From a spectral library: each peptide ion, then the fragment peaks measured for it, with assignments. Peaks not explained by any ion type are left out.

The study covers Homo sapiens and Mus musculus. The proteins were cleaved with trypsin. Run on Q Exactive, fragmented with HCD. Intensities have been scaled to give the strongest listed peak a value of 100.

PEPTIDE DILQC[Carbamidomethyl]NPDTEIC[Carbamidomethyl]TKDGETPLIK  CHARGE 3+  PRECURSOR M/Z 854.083
201.124 100 a2
229.119 96 b2
260.199 16 y2
342.203 24 b3
402.180 5 internal LQC[Carbamidomethyl]
443.179 14 internal PDTE
470.267 6 b4
470.332 34 y4
571.381 14 y5
687.873 12 y12++
757.450 14 y7
794.403 14 y14-NH3++
802.918 26 y14++
860.421 11 y15++
872.474 21 y8
899.949 8 y16-H2O++
908.956 91 y16++
965.976 31 y17++
966.478 42 y17++ 13C
1000.564 10 y9
1037.482 15 y18-NH3++
1045.995 54 y18++
1101.012 10 y19-H2O++
1110.025 14 y19++
1166.570 11 y20++
1261.646 30 y11
1374.719 15 y12
1816.906 12 y16
Confidence: firm, 99%

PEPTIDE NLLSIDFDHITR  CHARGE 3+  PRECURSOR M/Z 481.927
110.072 64 imm(H)
120.081 86 imm(F)
158.092 6 y1-NH3
173.128 67 internal LS-CO
175.120 40 y1
183.113 33 internal LS-H2O
200.139 100 a2
201.123 35 internal LS
228.134 21 b2
229.119 15 internal ID
276.166 16 y2
316.149 5 internal SID
378.130 7 internal DFD
389.250 25 y3
394.706 12 y6++
452.219 21 y7++
508.762 22 y8++
526.312 32 y4
552.278 29 y9++
608.818 13 y10++
635.326 23 b11++
641.337 25 y5
788.406 24 y6
903.432 53 y7
1016.506 16 y8
1103.549 7 y9
Confidence: firm, 99%

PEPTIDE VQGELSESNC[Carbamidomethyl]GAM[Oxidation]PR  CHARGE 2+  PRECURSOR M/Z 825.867
175.119 11 y1
211.108 29 b2-NH3
228.134 75 b2
272.172 44 y2
285.156 27 b3
315.130 30 internal QGE
414.197 32 b4
547.264 13 y5
725.351 26 b7-H2O
821.339 13 y7
844.374 14 y8-CH4SO
908.368 56 y8
1037.407 45 y9
1124.446 100 y10
1173.534 12 y11-CH4SO
1237.529 48 y11
1359.588 47 y13-CH4SO
1423.605 66 y13
Confidence: firm, 99%

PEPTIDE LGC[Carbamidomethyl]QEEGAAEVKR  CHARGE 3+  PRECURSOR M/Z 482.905
101.071 54 imm(Q)
102.055 85 imm(E)
133.043 45 imm(C(cam))
143.118 43 a2
171.113 34 b2
175.119 100 y1
258.110 12 internal EGA
301.686 20 y5++
303.214 26 y2
365.715 22 y7++
402.282 25 y3
430.231 28 y8++
485.757 20 y9-H2O++
494.753 9 y9++
495.252 10 y9++ 13C
531.323 26 y4
549.778 11 y10-H2O++
550.275 57 y10-NH3++
558.785 13 y10++
602.362 34 y5
638.799 26 y11++
667.312 57 y12++
730.428 51 y7
859.461 33 y8
988.498 31 y9
Confidence: firm, 99%